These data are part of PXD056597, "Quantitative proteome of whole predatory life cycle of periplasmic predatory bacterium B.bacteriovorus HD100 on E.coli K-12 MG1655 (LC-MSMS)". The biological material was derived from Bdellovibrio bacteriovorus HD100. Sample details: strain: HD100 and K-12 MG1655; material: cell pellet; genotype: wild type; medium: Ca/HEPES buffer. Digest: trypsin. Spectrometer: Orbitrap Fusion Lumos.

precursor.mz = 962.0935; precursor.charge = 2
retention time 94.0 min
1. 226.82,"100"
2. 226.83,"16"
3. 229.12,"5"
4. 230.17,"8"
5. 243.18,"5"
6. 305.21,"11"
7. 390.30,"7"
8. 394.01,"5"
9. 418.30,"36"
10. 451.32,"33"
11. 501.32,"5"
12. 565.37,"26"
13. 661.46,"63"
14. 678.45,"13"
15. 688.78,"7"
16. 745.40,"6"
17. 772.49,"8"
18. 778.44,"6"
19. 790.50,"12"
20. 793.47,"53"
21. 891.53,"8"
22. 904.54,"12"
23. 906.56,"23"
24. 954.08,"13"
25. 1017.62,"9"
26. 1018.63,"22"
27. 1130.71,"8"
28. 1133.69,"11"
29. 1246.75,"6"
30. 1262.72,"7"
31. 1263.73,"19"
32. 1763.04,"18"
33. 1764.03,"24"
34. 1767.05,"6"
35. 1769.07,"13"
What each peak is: 451.32 [y1], 661.46 [y3], 790.50 [y4], 904.54 [y5], 1017.62 [y6], 1130.71 [y7], 418.30 [b1], 565.37 [b2], 678.45 [b3], 793.47 [b4], 906.56 [b5], 1133.69 [b7], 1262.72 [b8], 772.49 [y4-H2O], 390.30 [a1], 305.21 [intact tag]
First choice: [TMTpro]-LFLDILNEPLK[TMTpro]
How sure: weak, 60%
Could also be: [TMTpro]-LFLDLLNEPLK[TMTpro] [very weak, 35%]
These differ only by I and L, which have the same mass.
Measured neutral mass: 1922.172 Da